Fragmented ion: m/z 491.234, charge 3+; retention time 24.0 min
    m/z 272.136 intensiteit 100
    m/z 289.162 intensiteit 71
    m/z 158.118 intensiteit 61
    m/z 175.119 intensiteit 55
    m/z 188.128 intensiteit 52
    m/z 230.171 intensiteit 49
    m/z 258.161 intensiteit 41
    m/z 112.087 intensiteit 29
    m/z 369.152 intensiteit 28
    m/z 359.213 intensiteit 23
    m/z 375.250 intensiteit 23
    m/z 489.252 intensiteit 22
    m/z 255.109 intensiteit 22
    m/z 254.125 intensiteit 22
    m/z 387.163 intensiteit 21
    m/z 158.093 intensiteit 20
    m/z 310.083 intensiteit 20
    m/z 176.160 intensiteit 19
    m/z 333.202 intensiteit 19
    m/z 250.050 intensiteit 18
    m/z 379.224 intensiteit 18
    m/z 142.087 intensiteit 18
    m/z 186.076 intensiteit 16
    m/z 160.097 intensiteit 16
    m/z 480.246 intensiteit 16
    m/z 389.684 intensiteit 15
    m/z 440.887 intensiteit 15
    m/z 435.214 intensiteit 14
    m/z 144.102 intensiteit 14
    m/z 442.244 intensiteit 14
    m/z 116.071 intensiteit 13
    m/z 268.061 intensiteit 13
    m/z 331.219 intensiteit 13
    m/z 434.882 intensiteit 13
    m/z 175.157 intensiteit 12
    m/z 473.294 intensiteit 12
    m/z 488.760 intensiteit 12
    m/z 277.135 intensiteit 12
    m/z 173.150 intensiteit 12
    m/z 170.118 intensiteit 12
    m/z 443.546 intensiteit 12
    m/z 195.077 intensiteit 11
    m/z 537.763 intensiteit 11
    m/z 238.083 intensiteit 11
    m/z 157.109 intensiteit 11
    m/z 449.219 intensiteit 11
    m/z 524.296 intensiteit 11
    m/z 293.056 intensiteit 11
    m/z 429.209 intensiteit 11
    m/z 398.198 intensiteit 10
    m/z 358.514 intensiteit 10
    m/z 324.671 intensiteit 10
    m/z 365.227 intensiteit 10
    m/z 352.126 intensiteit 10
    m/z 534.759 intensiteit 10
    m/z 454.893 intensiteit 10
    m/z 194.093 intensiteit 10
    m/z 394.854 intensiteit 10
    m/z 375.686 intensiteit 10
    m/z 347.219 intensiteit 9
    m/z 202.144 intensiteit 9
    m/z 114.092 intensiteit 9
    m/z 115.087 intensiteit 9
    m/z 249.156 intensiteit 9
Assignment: (tmt)-ERLELC(cam)DNR plus a calcium ion in place of two protons (+37.947 Da), site not determined
Certainty: 0.90
Other contenders: none close
Peak annotations:
R-NH3 immonium: 112.087
y1-H2O: 157.109
y1-NH3: 158.093
y1: 175.119
whole tag: 230.171
b2-H2O^2: 249.156
b2^2: 258.161
y2-NH3: 272.136
y2: 289.162
a1: 331.219
b1: 359.213
y3-NH3: 387.163
b4-NH3^2: 389.684
b4^2: 398.198
b6^2: 534.759

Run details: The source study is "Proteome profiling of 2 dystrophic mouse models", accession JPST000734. The specimen is from Mus musculus. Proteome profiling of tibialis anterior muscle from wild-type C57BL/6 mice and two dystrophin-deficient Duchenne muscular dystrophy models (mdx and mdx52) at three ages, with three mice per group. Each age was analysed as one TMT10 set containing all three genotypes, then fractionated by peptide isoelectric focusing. Conditions of this sample: strain: C57BL/6 background; material: tibialis anterior muscle; health: mixed: healthy and Duchenne muscular dystrophy models; time: 16 weeks of age; multiplexed genotypes: wild type, mdx, mdx52 (3 mice each); fraction: IEF fraction 51. Digestion of the proteins employed trypsin. The mass spectrometer used was Q Exactive, with HCD as the fragmentation method.